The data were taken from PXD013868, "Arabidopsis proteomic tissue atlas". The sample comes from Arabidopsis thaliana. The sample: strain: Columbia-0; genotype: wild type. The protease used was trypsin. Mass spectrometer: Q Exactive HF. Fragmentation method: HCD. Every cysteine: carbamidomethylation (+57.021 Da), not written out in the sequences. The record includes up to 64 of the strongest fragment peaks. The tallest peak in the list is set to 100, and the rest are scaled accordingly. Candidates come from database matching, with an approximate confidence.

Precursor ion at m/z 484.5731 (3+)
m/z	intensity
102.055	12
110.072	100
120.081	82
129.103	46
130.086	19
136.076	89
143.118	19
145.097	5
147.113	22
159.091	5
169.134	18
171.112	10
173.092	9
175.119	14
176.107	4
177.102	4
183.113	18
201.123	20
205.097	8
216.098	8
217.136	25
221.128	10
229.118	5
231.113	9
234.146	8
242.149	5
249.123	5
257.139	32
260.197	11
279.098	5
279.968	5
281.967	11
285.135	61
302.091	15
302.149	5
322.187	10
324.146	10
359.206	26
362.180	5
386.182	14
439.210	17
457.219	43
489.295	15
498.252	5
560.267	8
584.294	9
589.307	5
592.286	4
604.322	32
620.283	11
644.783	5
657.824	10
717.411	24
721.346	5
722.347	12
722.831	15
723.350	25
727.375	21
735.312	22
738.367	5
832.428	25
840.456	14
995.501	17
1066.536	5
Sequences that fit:
- HFTAYDLDRWK (very strong)
Formula: C68H94N18O18; Calculated monoisotopic mass: 1450.6993 Da; Precursor mass error: -1.3 ppm; Share of listed intensity explained: 69%; Bonds covered: 10 of 10
Interpreted peaks:
147.11: y_1
489.30: y_3
604.32: y_4
717.41: y_5
359.21: y_5++
832.43: y_6
995.50: y_7
498.25: y_7++
1066.54: y_8
584.29: y_9++
657.82: y_10++
285.14: b_2
386.18: b_3
457.22: b_4
229.12: b_4++
620.28: b_5
735.31: b_6
560.27: b_9++
129.10: y_1-H2O
130.09: y_1-NH3
439.21: b_4-H2O
257.14: a_2
592.29: a_5
145.10: int TA-CO
173.09: int TA
221.13: int FT-CO
231.11: int FT-H2O
249.12: int FT
279.10: int YD
110.07: imm. H
120.08: imm. F
136.08: imm. Y
159.09: imm. W